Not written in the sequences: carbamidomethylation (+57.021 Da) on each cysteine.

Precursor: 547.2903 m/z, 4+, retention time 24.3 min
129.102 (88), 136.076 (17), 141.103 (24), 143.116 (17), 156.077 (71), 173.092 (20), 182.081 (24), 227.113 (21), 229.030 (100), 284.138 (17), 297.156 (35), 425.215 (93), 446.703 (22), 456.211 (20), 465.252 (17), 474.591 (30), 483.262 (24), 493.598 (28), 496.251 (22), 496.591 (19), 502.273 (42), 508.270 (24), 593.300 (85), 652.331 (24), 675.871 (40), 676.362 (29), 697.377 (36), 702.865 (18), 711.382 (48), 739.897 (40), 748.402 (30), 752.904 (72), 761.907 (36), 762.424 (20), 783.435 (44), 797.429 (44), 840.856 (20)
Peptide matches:
- KLEGGGERRGAPAAATAPAPTAH [90%]
Calculated monoisotopic mass: 2185.1352 Da
Intensity explained: 50%
Bond coverage: 8 of 22
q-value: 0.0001
Source protein: Histone H1.10 (H1-10, Q92522)
Position in protein: 120-142
Residues the ladder does not order: K1-A14, P20-T21
Peak labels: y4 (425.22) | y6 (593.30) | b16-H2O 2+ (752.90) | y1 (156.08) | b15 2+ (711.38) | b17 2+ (797.43) | b14 2+ (675.87) | b16 2+ (761.91) | y6 2+ (297.16) | b15 3+ (474.59) | b9-H2O 2+ (483.26) | b16 3+ (508.27) | y5 (496.25) | y2 (227.11) | int. AT (173.09) | b15-NH3 2+ (702.87)

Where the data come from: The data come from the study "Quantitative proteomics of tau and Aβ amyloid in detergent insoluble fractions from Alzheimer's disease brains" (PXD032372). Sample from Homo sapiens. Recorded for this sample: material: frontal cortex; clinical group: Alzheimer's disease. The peptides result from digestion with Lys-N. Instrument and fragmentation method: Orbitrap Eclipse, HCD.